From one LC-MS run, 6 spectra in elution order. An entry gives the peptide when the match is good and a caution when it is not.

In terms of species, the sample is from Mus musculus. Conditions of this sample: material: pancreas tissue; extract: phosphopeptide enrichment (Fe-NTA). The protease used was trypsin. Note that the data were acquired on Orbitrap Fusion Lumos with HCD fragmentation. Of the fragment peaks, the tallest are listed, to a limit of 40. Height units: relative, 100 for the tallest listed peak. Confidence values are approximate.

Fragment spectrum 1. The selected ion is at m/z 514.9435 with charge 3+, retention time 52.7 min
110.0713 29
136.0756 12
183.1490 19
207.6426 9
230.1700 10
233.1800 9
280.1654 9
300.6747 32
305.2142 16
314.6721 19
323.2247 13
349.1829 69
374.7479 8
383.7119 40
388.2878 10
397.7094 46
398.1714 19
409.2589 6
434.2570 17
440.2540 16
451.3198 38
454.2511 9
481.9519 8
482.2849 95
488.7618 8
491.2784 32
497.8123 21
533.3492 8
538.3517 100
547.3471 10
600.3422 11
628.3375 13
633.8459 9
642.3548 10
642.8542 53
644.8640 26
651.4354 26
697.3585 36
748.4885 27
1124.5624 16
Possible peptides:
1. [TMTpro]-EGHS[Phospho]PLSK[TMTpro] - 0.99
Peak identities: 451.32 y1; 538.35 y2; 651.44 y3; 748.49 y4; 374.75 y4^2; 434.26 b1; 491.28 b2; 628.34 b3; 314.67 b3^2; 398.17 b4^2; 409.26 y5-H3PO4^2; 697.36 b4-H3PO4; 349.18 b4-H3PO4^2; 397.71 b5-H3PO4^2; 454.25 b6-H3PO4^2; 600.34 a3; 482.28 parent-H3PO4^3; 110.07 imm. H; 305.21 whole tag

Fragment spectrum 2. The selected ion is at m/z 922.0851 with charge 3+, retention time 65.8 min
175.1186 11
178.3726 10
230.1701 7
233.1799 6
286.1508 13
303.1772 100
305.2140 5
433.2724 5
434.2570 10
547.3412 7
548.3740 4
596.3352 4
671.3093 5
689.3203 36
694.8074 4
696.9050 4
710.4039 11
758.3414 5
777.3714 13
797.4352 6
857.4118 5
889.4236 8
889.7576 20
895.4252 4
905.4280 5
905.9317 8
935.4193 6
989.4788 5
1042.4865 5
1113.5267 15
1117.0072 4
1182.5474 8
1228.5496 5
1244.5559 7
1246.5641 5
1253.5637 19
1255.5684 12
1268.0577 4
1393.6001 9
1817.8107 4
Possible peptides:
1. [TMTpro]-ELYSPSGERDDAGQVS[Phospho]PSSDQR - 0.99
Peak identities: 175.12 y1; 303.18 y2; 689.32 y6; 434.26 b1; 547.34 b2; 710.40 b3; 797.44 b4; 777.37 b11^2; 905.43 b14^2; 286.15 y2-NH3; 671.31 y6-H2O; 758.34 y7-H3PO4; 857.41 y8-H3PO4; 1042.49 y10-H3PO4; 1113.53 y11-H3PO4; 1228.55 y12-H3PO4; 935.42 y18-H3PO4^2; 1117.01 y21-H3PO4^2; 989.48 b16-H3PO4^2; 1182.55 b20-H3PO4^2; 889.42 parent-H3PO4^3; 305.21 whole tag; 889.76 parent-H3PO4^3 13C; 905.93 b14^2 13C

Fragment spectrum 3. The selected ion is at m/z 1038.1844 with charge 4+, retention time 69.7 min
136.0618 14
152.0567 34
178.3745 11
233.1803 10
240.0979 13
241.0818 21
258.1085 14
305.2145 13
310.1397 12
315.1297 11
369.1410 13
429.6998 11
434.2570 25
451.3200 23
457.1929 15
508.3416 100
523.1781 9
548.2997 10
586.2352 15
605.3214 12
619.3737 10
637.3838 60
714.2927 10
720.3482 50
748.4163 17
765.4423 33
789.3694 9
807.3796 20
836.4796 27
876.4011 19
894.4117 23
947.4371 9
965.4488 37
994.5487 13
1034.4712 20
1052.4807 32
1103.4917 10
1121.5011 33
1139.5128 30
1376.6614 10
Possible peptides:
1. [TMTpro]-EGGGDSSASSPTEEEQEQGEMS[Phospho]AC[Carbamidomethyl]SDEGTAQEGK[TMTpro] - 0.35
2. [TMTpro]-EGGGDSSASSPTEEEQEQGEMSAC[Carbamidomethyl]S[Phospho]DEGTAQEGK[TMTpro] - 0.35
3. [TMTpro]-EGGGDSSASSPT[Phospho]EEEQEQGEMSAC[Carbamidomethyl]SDEGTAQEGK[TMTpro] - 0.15
The doubt is over which residue is modified.
Peak identities for the leading candidate: 451.32 y1; 508.34 y2; 637.38 y3; 765.44 y4; 836.48 y5; 994.55 y7; 434.26 b1; 548.30 b3; 605.32 b4; 720.35 b5; 807.38 b6; 894.41 b7; 965.45 b8; 1052.48 b9; 1139.51 b10; 619.37 y3-H2O; 748.42 y4-NH3; 789.37 b6-H2O; 876.40 b7-H2O; 947.44 b8-H2O; 1034.47 b9-H2O; 1121.50 b10-H2O; 240.10 EQ-H2O internal; 258.11 EQ internal; 315.13 EQG internal; 457.19 PTEE internal; 586.24 PTEEE internal; 714.29 PTEEEQ internal; 305.21 whole tag

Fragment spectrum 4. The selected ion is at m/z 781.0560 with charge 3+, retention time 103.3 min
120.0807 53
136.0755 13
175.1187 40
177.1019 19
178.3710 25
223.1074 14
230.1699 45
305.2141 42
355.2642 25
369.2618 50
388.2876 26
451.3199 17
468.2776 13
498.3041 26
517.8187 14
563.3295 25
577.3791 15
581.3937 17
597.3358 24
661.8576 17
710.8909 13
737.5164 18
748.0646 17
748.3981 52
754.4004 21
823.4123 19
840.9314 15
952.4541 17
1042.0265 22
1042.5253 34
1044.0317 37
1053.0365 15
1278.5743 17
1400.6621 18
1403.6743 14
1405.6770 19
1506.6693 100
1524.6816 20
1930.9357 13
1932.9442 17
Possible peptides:
1. [TMTpro]-K[TMTpro]PMS[Phospho]QEEMEFIQR - 0.99
Peak identities: 175.12 y1; 563.33 y4; 823.41 y6; 952.45 y7; 737.52 b1; 369.26 b1^2; 1278.57 y10-H3PO4; 1506.67 y12-H3PO4; 517.82 b4-H3PO4^2; 710.89 b7-H3PO4^2; 840.93 b9-H3PO4^2; 748.40 parent-H3PO4^3; 120.08 imm. F; 305.21 whole tag

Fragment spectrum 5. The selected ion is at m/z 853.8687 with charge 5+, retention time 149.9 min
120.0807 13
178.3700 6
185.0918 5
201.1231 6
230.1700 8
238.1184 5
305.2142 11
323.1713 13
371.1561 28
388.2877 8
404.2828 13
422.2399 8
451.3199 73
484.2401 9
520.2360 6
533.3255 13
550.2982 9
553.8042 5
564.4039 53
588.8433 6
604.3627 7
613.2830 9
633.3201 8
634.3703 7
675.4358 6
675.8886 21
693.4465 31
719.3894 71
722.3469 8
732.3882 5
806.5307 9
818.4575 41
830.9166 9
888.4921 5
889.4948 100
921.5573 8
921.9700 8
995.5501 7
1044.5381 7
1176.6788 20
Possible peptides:
1. [TMTpro]-VEADVAPPQVQGDLK[TMTpro]T[Phospho]PDLSVQLPSADLELK[TMTpro] - 0.55
2. [TMTpro]-VEADVAPPQVQGDLK[TMTpro]TPDLS[Phospho]VQLPSADLELK[TMTpro] - 0.30
The doubt is over which residue is modified.
Peak identities for the leading candidate: 451.32 y1; 564.40 y2; 693.45 y3; 806.53 y4; 921.56 y5; 1176.68 y8; 588.84 y8^2; 404.28 b1; 533.33 b2; 604.36 b3; 719.39 b4; 818.46 b5; 889.49 b6; 675.44 y3-H2O; 185.09 PS internal; 201.12 LS internal; 323.17 PPQ internal; 371.16 PSAD internal; 422.24 PPQV internal; 484.24 PSADL internal; 550.30 PPQVQ internal; 613.28 PSADLE internal; 305.21 whole tag

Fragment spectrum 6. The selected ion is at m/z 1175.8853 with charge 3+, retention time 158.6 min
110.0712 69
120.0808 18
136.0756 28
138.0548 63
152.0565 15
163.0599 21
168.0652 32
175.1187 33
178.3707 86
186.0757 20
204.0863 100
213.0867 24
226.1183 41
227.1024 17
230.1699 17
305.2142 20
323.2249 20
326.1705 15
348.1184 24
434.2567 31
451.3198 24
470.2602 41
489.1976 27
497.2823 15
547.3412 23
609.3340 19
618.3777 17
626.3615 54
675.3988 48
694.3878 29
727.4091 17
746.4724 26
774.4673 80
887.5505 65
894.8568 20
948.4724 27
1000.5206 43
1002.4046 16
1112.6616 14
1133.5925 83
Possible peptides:
1. [TMTpro]-ELAGVLPQVHGS[Phospho]WES[Phospho]LNEDWSTPPASVR - 0.85
Peak identities: 175.12 y1; 626.36 y6; 727.41 y7; 1000.52 y9; 434.26 b1; 547.34 b2; 618.38 b3; 675.40 b4; 774.47 b5; 887.55 b6; 1112.66 b8; 609.33 y6-NH3; 746.47 a5; 110.07 imm. H; 305.21 whole tag